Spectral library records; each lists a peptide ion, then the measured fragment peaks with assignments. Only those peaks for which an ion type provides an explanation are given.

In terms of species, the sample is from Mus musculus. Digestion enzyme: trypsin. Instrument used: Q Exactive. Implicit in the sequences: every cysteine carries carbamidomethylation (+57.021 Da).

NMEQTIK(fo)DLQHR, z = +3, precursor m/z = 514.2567
(175.119 29.17) y1
(218.096 27.56) a2
(229.064 8.79) b2-NH3
(246.091 10.93) b2
(277.164 3.87) y4 2+
(295.152 6.31) y2-NH3
(312.178 24.56) y2
(341.146 23.17) int(EQT-H2O)
(359.157 11.47) int(EQT)
(375.133 7.44) b3
(385.208 3.86) int(IK(fo)D)
(412.723 18.86) y6 2+
(440.236 30.59) y3
(469.265 14.73) y7 2+
(519.789 10.19) y8 2+
(553.321 59.18) y4
(574.811 69.24) y9-H2O 2+
(639.333 9.47) y10-H2O 2+
(651.321 8.18) y5-NH3
(668.348 68.85) y5
(806.428 5.90) y6-H2O
(807.412 9.53) y6-NH3
(824.437 100.00) y6
(937.521 32.23) y7
(1038.571 34.69) y8
Match confidence: 90%